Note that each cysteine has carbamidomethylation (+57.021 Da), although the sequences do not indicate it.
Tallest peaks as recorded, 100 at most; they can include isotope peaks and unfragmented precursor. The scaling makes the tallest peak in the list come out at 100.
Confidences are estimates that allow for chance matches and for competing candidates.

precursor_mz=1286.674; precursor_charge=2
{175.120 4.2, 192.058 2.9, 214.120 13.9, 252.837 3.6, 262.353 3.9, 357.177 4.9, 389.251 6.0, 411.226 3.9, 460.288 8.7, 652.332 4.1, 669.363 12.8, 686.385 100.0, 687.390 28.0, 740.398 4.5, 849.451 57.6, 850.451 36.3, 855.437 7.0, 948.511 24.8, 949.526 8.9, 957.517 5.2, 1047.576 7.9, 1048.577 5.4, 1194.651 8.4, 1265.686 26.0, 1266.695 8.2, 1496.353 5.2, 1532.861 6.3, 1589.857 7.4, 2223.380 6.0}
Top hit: VNIENVADQGPGIAFVVYPEALTR (confidence 99%)
Modifications: none | Molecular formula: C116H182N30O36 | Calculated monoisotopic mass: 2571.3333 Da | Intensity explained: 92% | Bond coverage: 15 of 23 | From protein: Sodium- and chloride-dependent glycine transporter 2 (SLC6A5, Q9Y345) | Residues whose order the peaks leave open: V1-N2, I3-V6, P11-I13, P19-E20, L22-T23
Identified fragments:
mz,ion
175.120,y1
389.251,y3
460.288,y4
686.385,y6
849.451,y7
948.511,y8
1047.576,y9
1194.651,y10
1265.686,y11
1532.861,y14
1589.857,y15
214.120,b2
669.363,b6
740.398,b7
855.437,b8
652.332,b6-NH3
357.177,internal NIE
411.226,internal PEAL
687.390,y6 isotope
850.451,y7 isotope
1048.577,y9 isotope
1266.695,y11 isotope

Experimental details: This one is from Homo sapiens. Protein digestion was performed with trypsin. Frag. method: HCD.